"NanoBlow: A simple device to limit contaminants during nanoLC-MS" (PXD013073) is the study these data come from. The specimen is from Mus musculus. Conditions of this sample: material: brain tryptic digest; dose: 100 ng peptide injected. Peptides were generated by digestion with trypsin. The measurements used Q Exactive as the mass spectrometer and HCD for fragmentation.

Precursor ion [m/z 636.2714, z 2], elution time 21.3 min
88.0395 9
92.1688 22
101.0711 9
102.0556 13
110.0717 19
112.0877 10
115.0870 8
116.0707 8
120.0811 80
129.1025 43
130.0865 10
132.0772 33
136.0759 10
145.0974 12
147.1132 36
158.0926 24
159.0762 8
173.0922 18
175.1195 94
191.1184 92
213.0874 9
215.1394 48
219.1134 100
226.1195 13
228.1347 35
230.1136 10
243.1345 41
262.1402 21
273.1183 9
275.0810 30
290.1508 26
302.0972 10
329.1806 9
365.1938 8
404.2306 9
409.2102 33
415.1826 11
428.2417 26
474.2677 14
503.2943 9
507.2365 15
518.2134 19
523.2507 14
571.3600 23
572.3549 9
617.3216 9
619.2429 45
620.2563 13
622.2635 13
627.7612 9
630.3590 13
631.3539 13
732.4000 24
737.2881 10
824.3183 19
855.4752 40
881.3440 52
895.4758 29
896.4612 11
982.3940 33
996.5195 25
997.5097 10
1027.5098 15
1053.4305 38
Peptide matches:
#1 AFATGSDDATC[Carbamidomethyl]R (99%)
Modifications: carbamidomethylation on C11
Elemental formula: C50H78N16O21S
Precursor mass error: +2.7 ppm
Cleavages seen: 8 of 11
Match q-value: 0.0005
Observed mass: 1270.528 Da
Specificity: one end was not made by the enzyme
Labelled peaks:
- D immonium, 88.0395
- R-NH3 immonium, 112.0877
- F immonium, 120.0811
- int AT-CO, 145.0974
- y1-NH3, 158.0926
- int TG, 159.0762
- int AT, 173.0922
- y1, 175.1195
- a2, 191.1184
- b2, 219.1134
- int ATG, 230.1136
- b3, 290.1508
- int DDA, 302.0972
- y4, 507.2365
- y10-H2O(2+), 518.2134
- y5, 622.2635
- precursor-NH3(2+), 627.7612
- y6, 737.2881
- y7, 824.3183
- y8, 881.3440
- y9, 982.3940
- y10, 1053.4305